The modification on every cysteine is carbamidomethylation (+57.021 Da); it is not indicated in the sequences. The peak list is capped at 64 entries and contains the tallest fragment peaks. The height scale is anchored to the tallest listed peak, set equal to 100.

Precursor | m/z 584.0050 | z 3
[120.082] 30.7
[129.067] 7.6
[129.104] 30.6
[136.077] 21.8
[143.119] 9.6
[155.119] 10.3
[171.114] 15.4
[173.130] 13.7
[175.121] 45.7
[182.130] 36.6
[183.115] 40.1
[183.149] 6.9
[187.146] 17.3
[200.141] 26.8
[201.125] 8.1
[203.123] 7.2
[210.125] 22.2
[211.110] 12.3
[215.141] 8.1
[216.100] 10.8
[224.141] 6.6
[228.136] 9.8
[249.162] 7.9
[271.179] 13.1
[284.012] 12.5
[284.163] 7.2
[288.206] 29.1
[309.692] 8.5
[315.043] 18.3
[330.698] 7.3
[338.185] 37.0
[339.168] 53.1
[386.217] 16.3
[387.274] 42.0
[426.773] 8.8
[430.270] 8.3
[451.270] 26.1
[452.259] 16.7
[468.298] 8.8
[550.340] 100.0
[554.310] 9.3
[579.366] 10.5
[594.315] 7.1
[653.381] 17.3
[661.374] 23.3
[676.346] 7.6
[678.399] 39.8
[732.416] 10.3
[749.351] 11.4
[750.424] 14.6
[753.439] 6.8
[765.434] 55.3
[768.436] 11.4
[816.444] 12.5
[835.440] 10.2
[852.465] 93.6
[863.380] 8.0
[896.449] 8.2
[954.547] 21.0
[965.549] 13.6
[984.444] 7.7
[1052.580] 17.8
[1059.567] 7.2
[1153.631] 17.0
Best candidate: QVQLKTSISSQYVIR
Assignment confidence: 0.99
Mods: none
Elemental formula: C77H132N22O24
Calculated mass: 1748.9785 Da
Mass error: +8.4 ppm
Bonds covered: 11 of 14
From protein: tRNA-uridine aminocarboxypropyltransferase 2 (DTWD2, Q8NBA8)
Taxon: Homo sapiens
Precursor neutral mass: 1748.993 Da
Order not fixed by the main ion series: Q1-V2, Q3-K5
Peaks accounted for:
136.08: Y immonium
173.13: internal SI-CO
175.12: y1
183.12: internal SI-H2O
200.14: a2
201.13: internal SI
210.13: b2-H2O
211.11: b2-NH3
216.10: internal SQ
228.14: b2
271.18: y2-NH3
288.21: y2
338.19: b3-H2O
339.17: b3-NH3
387.27: y3
430.27: internal LKTS
451.27: b4-H2O
550.34: y4
579.37: b5-H2O
661.37: y5-NH3
678.40: y5
765.43: y6
768.44: b7-NH3
835.44: y7-NH3
852.47: y7
965.55: y8
1052.58: y9
1153.63: y10

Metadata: Taxonomy: Homo sapiens. Proteins were digested with trypsin. The method of fragmentation was HCD.